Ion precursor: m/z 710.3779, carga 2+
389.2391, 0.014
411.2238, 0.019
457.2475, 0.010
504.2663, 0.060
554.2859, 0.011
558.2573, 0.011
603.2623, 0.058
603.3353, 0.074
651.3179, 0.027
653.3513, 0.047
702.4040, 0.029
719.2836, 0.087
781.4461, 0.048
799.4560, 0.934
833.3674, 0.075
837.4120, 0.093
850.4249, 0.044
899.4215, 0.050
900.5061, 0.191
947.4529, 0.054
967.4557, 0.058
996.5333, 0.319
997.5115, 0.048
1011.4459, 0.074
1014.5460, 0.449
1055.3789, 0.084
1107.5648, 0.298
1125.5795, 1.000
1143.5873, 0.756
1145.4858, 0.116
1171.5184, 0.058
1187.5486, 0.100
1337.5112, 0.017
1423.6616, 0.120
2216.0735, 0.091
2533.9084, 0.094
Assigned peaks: {"389.24": "y3", "504.27": "y4", "603.34": "y5", "702.40": "y6", "799.46": "y7", "900.51": "y8", "1014.55": "y9", "1143.59": "y10", "781.45": "y7-H2O", "996.53": "y9-H2O", "997.51": "y9-NH3", "1125.58": "y10-H2O", "411.22": "internal PVVD", "653.35": "internal PVVDLE"}
Likeliest peptide: IYENTPVVDLEK (confidence 99%)
Modifications: none
Elemental formula: C64H102N14O22
Precursor error: +8.4 ppm
Explained intensity: 71%
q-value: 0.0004
Observed mass: 1418.741 Da
Residues the ladder does not order: I1-Y2, L10-K12

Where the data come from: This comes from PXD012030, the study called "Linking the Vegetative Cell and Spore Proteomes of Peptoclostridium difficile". The sample analysed here came from Clostridioides difficile 630. Recorded for this sample: strain: 630; method: 15N metabolic labelling; ZIC-HILIC fractionation; nanoLC FT-ICR MS/MS. Peptides were generated by digestion with trypsin.